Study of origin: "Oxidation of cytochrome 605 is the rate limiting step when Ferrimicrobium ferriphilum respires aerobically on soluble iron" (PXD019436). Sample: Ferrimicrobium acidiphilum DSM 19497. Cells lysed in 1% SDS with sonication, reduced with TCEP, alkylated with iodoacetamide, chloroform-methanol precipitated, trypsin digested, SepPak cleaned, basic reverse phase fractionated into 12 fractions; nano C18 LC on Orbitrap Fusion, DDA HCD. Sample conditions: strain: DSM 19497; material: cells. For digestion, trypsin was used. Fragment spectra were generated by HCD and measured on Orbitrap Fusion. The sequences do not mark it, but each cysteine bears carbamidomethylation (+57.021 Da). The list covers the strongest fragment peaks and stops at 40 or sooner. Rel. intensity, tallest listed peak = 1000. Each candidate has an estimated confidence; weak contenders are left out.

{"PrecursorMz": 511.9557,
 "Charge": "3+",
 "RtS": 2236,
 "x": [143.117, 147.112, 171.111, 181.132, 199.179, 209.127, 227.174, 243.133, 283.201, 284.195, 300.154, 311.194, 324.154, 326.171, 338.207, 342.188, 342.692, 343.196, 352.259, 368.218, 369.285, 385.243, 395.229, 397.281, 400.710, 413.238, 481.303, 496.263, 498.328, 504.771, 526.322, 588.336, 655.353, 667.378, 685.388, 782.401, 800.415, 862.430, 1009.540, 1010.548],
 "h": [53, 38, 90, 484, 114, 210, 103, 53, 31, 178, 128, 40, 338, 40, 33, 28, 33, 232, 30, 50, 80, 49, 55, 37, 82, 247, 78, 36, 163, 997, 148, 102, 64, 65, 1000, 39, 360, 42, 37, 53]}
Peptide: IIDALVTLAQEKGY (60%)
Observed mass: 1532.845 Da
Ion assignments:
m/z 199.179: a2
m/z 227.174: b2
m/z 300.154: int. IDA
m/z 385.243: a4
m/z 395.229: b4-18
m/z 413.238: b4
m/z 496.263: y9-17^2
m/z 498.328: a5
m/z 504.771: y9^2
m/z 526.322: b5
Probable co-eluting peptide: LLGLEPIDPPKSEK (3+), giving y1 147.112, b3 284.195, b4 397.281, y5 588.336, y6 685.388, y7 800.415, y9 1010.548